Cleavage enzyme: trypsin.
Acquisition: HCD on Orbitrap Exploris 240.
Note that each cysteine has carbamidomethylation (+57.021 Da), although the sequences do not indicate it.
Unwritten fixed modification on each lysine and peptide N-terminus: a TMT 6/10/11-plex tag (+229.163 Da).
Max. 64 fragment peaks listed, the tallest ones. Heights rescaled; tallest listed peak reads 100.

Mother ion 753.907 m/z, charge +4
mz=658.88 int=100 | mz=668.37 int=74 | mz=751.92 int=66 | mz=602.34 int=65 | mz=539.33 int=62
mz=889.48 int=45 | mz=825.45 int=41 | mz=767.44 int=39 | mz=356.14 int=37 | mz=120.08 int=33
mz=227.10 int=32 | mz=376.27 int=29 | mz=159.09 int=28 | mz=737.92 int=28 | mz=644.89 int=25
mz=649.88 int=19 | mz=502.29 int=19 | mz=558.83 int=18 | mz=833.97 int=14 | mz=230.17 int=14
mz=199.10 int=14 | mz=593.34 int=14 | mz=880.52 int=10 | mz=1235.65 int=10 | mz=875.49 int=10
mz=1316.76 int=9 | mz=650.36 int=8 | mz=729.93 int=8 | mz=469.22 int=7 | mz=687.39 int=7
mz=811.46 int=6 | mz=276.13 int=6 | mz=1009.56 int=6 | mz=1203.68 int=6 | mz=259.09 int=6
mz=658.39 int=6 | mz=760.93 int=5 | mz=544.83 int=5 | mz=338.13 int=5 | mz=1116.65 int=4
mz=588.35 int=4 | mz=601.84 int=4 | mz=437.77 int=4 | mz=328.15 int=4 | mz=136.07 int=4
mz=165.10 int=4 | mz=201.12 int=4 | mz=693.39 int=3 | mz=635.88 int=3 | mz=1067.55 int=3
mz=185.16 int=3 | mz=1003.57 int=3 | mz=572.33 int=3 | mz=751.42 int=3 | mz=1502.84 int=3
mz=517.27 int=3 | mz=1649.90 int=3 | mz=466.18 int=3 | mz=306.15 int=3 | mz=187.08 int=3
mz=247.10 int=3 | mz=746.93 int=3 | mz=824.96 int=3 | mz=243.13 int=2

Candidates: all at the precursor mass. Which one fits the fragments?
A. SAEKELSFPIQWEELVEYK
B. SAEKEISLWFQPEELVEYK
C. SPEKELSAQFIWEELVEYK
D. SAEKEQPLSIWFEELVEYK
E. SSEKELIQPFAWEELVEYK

Choose B, SAEKEISLWFQPEELVEYK.

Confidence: 99%
Peak identities:
120.08: immonium F
136.07: immonium Y
159.09: immonium W
199.10: int(PE-CO)
201.12: int(IS)
227.10: int(PE)
230.17: cleaved tag
243.13: int(EI)
259.09: int(EE)
276.13: int(FQ)
338.13: int(PEE-H2O)
356.14: int(PEE)
376.27: y1
437.77: b4(2+)
469.22: int(PEEL)
502.29: b5(2+)
517.27: b3
539.33: y2
558.83: b6(2+)
593.34: b7-H2O(2+)
602.34: b7(2+)
649.88: b8-H2O(2+)
650.36: y3-H2O
658.88: b8(2+)
668.37: y3
751.92: b9(2+)
767.44: y4
825.45: b10(2+)
880.52: y5
889.48: b11(2+)
1003.57: b5
1009.56: y6
1116.65: b6
1203.68: b7
1235.65: y8
1316.76: b8
1502.84: b9
1649.90: b10